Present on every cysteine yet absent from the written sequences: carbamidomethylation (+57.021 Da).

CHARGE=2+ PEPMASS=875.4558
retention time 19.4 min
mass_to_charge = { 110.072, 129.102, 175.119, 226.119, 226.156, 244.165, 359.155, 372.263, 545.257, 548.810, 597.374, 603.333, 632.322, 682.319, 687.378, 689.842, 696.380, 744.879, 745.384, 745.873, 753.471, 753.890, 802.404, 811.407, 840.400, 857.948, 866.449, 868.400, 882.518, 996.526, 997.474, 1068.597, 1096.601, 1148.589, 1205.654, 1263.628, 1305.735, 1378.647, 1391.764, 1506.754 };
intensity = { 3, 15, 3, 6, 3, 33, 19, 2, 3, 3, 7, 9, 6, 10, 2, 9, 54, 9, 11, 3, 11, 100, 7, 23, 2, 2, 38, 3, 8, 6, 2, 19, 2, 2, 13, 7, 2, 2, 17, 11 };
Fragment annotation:
244.165 → y2
372.263 → y3
597.374 → y5
753.471 → y6
882.518 → y7
1068.597 → y8
1205.654 → y9
603.333 → y9^2+
1391.764 → y11
696.380 → y11^2+
811.407 → y13^2+
359.155 → b3
545.257 → b5
682.319 → b6
868.400 → b7
1378.647 → b11
689.842 → b11^2+
1506.754 → b12
753.890 → b12^2+
802.404 → b13^2+
129.102 → y1-H2O
226.156 → y2-H2O
687.378 → y11-H2O^2+
745.384 → y12-NH3^2+
226.119 → b2-H2O
744.879 → b12-H2O^2+
840.400 → a7
866.449 → p-H2O^2+
110.072 → imm H
Top candidate: KDN(deam)SVHWERPQKPK
How sure: 99%
PTMs: deamidation on N3 | Chemical formula: C77H120N24O23 | Precursor error: +0.7 ppm | Bonds covered: 10 of 13 | Source protein: Alpha-2-macroglobulin (A2M, P01023) | Observed mass: 1748.897 Da | Residues the ladder does not order: D2-N3, S4-V5, P10-Q11

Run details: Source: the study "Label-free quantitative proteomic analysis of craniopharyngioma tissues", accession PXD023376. Sample origin: Homo sapiens. Experimental condition: material: tumor tissue; clinical group: papillary craniopharyngioma. The sample was digested using trypsin. Instrument: Q Exactive Plus, HCD.